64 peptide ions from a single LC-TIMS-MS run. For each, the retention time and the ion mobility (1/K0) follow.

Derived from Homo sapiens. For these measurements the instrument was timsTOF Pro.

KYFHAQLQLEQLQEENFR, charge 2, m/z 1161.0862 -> 1/K0 1.255, RT 56.9 min
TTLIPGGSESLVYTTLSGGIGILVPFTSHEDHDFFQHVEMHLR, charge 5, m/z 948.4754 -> 1/K0 1.087, RT 105.0 min
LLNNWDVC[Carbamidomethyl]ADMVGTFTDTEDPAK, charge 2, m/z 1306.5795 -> 1/K0 1.339, RT 88.4 min
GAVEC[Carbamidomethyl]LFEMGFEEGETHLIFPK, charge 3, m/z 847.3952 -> 1/K0 1.081, RT 100.7 min
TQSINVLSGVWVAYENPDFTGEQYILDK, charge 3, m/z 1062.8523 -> 1/K0 1.103, RT 102.3 min
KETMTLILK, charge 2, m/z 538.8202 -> 1/K0 0.887, RT 39.8 min
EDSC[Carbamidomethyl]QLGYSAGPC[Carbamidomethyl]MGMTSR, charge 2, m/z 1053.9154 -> 1/K0 1.162, RT 50.5 min
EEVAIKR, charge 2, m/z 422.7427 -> 1/K0 0.773, RT 13.1 min
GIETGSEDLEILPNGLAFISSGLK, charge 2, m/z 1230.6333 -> 1/K0 1.302, RT 103.8 min
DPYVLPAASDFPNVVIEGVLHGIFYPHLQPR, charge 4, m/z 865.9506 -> 1/K0 1.047, RT 110.9 min
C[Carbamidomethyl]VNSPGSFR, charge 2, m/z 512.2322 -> 1/K0 0.843, RT 24.5 min
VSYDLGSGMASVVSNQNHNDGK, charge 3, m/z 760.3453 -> 1/K0 0.915, RT 52.9 min
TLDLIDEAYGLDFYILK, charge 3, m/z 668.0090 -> 1/K0 0.945, RT 107.3 min
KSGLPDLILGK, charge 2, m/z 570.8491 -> 1/K0 0.919, RT 54.5 min
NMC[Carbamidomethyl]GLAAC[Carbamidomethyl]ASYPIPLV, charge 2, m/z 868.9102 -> 1/K0 1.092, RT 95.3 min
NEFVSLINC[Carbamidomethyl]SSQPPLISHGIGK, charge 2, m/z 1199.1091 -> 1/K0 1.333, RT 74.4 min
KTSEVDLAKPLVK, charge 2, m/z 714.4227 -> 1/K0 1.021, RT 32.9 min
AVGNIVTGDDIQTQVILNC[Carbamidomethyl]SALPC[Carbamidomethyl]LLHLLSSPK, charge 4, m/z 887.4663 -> 1/K0 1.119, RT 106.8 min
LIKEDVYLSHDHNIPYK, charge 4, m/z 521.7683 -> 1/K0 0.840, RT 41.9 min
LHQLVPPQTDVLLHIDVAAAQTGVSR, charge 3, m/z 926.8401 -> 1/K0 1.082, RT 77.1 min
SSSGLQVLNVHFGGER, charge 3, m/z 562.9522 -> 1/K0 0.850, RT 58.5 min
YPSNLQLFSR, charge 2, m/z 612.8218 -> 1/K0 0.941, RT 57.4 min
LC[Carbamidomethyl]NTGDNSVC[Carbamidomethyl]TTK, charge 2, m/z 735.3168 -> 1/K0 0.989, RT 20.6 min
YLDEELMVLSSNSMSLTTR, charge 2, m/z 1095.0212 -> 1/K0 1.249, RT 89.2 min
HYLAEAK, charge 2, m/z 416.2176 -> 1/K0 0.824, RT 5.2 min
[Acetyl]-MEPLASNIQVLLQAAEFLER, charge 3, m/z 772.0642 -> 1/K0 1.079, RT 78.1 min
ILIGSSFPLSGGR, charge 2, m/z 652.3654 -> 1/K0 0.955, RT 67.6 min
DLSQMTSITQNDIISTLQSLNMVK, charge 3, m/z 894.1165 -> 1/K0 1.069, RT 110.3 min
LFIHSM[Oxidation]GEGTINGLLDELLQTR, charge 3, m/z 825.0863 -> 1/K0 0.966, RT 100.5 min
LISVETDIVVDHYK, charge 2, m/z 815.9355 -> 1/K0 1.126, RT 58.9 min
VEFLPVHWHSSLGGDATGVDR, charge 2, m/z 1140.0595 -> 1/K0 1.269, RT 63.8 min
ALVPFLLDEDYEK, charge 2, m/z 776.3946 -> 1/K0 1.067, RT 85.6 min
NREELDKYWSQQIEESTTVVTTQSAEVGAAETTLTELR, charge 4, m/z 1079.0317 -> 1/K0 1.244, RT 92.8 min
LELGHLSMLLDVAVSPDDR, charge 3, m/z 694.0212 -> 1/K0 0.930, RT 91.2 min
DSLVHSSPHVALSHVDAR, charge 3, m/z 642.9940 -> 1/K0 0.968, RT 36.0 min
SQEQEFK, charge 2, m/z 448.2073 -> 1/K0 0.795, RT 7.9 min
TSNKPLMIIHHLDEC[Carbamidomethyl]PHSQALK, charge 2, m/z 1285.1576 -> 1/K0 1.334, RT 40.9 min
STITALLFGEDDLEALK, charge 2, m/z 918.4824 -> 1/K0 1.211, RT 99.5 min
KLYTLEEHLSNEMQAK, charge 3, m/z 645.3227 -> 1/K0 0.900, RT 44.5 min
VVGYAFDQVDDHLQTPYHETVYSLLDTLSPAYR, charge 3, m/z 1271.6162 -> 1/K0 1.179, RT 96.2 min
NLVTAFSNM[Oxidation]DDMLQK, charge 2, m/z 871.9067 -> 1/K0 1.092, RT 66.4 min
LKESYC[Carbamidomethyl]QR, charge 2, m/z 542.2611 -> 1/K0 0.869, RT 11.6 min
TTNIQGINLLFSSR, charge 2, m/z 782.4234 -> 1/K0 1.049, RT 76.2 min
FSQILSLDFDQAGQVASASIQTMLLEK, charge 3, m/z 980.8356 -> 1/K0 1.193, RT 108.1 min
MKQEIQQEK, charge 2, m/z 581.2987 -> 1/K0 0.897, RT 4.5 min
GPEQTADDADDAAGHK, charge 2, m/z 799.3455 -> 1/K0 1.063, RT 19.6 min
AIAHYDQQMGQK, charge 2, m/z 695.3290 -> 1/K0 0.993, RT 22.0 min
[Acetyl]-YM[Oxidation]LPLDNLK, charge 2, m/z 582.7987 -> 1/K0 0.935, RT 69.8 min
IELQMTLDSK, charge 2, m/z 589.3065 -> 1/K0 0.917, RT 54.8 min
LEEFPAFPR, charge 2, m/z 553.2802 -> 1/K0 0.884, RT 60.8 min
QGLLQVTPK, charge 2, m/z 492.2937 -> 1/K0 0.870, RT 40.8 min
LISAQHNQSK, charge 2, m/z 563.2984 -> 1/K0 0.910, RT 0.1 min
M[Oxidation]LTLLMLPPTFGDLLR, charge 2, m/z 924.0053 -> 1/K0 1.144, RT 107.6 min
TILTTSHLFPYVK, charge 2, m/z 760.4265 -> 1/K0 1.087, RT 64.5 min
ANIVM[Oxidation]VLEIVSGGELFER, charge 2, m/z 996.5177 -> 1/K0 1.180, RT 107.9 min
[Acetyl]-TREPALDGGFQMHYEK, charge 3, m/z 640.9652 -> 1/K0 0.907, RT 60.0 min
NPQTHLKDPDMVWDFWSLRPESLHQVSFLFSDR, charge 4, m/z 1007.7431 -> 1/K0 1.086, RT 96.3 min
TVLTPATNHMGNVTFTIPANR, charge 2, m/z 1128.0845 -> 1/K0 1.268, RT 59.8 min
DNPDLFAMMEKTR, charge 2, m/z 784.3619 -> 1/K0 1.044, RT 69.3 min
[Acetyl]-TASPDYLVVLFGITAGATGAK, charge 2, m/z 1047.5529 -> 1/K0 1.331, RT 113.1 min
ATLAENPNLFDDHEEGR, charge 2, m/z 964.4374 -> 1/K0 1.146, RT 47.5 min
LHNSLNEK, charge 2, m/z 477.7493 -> 1/K0 0.822, RT 0.2 min
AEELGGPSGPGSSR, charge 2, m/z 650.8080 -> 1/K0 0.934, RT 24.7 min
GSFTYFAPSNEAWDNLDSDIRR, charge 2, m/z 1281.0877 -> 1/K0 1.334, RT 76.7 min